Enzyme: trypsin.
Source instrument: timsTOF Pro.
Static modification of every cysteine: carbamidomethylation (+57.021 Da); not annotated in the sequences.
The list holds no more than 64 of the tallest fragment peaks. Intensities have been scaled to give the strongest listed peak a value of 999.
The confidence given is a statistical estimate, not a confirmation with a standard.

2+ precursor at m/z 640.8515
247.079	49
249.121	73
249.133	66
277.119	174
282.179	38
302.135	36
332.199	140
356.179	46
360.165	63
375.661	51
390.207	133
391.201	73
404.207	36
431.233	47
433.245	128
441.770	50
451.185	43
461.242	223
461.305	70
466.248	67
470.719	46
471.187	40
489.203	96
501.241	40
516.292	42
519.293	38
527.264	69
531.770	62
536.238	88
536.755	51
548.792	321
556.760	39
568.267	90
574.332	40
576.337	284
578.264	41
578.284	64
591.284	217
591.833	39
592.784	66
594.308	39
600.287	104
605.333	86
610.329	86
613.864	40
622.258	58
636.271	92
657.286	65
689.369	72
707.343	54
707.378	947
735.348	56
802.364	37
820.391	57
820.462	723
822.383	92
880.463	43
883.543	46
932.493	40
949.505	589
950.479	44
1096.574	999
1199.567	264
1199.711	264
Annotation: 461.305 is y4+, 576.337 is y5+ +D, 707.378 is y6+ +M, 820.462 is y7+ +I, 949.505 is y8+ +E, 1096.574 is y9+ +F, 548.792 is y9++, 605.333 is y10++ +I, 332.199 is b3+ +AIF, 461.242 is b4+ +E, 820.391 is b7+ +IMD, 689.369 is y6-H2O+, 466.248 is y8-H2O++, 433.245 is a4+, 277.119 is FE internal, 302.135 is DVS internal, 390.207 is IFE internal, 489.203 is EIMD internal
Best hit: AIFEIMDVSKK [0.99]
PTMs: none | Elemental formula: C58H97N13O17S | Error: +3.0 ppm | Cleavages seen: 7 of 10 | Taxon: Plasmodium berghei | Measured neutral mass: 1279.688 Da | Residues the ladder does not order: V8-K11